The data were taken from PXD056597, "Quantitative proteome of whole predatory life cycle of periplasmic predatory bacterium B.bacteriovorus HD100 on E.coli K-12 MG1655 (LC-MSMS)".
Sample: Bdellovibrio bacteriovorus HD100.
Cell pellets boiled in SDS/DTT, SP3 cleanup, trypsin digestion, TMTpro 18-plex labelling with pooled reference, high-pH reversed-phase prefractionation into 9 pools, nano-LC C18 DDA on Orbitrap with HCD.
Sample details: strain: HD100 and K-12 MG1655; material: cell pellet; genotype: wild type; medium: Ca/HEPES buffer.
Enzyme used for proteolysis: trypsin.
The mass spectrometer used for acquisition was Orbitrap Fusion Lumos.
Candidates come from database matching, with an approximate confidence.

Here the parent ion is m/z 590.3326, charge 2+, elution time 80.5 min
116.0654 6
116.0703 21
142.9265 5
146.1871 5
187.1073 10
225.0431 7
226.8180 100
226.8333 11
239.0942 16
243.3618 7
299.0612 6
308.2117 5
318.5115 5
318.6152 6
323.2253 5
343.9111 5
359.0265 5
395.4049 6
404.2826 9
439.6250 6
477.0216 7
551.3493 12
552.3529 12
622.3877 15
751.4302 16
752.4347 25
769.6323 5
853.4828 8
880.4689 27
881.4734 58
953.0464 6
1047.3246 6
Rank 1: [TMTpro]-VFAEELAP, probability 0.99
Modifications: a TMTpro tag on the N-terminus
Molecular formula: C49[13C]7H87N9[15N]2O16
Calculated monoisotopic mass: 1178.6508 Da
Precursor mass error: -0.1 ppm
Share of listed intensity explained: 25%
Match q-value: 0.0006
Taxon: Bdellovibrio bacteriovorus
Neutral mass: 1178.651 Da
Peak labels: 880.47 = b5+; 116.07 = y1+; 751.43 = b4+; 622.39 = b3+; 551.35 = b2+; 187.11 = y2+; 404.28 = b1+